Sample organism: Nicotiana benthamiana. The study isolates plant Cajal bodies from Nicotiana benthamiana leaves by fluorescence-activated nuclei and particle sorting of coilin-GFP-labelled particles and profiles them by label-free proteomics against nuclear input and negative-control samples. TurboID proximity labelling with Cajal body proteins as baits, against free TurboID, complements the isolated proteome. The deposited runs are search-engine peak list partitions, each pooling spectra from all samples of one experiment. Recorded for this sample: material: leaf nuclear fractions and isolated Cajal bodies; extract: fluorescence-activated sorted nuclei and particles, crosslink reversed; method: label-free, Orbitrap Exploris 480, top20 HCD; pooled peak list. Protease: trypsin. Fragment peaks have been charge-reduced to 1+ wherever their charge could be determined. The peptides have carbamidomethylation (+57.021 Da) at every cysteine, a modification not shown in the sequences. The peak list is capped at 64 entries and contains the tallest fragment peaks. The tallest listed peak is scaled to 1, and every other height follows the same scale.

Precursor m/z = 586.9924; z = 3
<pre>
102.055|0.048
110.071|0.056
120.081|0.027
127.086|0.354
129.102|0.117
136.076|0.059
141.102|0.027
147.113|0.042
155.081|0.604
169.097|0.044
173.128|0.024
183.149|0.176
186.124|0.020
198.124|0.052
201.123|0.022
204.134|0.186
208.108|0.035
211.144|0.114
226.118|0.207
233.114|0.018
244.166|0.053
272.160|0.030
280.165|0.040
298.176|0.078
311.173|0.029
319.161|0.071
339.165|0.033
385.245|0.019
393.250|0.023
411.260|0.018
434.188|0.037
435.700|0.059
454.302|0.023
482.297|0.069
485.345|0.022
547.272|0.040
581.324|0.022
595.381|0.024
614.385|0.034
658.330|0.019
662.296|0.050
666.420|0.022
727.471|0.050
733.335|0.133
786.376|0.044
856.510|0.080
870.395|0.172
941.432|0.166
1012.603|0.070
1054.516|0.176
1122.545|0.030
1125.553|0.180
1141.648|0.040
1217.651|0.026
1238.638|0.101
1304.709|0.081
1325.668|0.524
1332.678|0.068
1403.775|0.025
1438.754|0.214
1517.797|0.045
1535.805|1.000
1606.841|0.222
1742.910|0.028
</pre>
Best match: QNLVYEGVELELKPK
Probability correct: 0.90
Modifications: none; Precursor error: -0.6 ppm; Residues the ladder does not order: Q1-L3, G7-V8, L12-K13
Interpreted peaks: imm. E at 102.055, y_1-18 at 129.102, imm. Y at 136.076, y_1 at 147.113, y_2 at 244.166, b_3-17 at 339.165, y_4 at 485.345, prec-17^3 at 581.324, y_5 at 614.385, y_6 at 727.471, b_7-18 at 786.376, y_7 at 856.510, y_9 at 1012.603, y_10 at 1141.648, y_11 at 1304.709, y_12 at 1403.775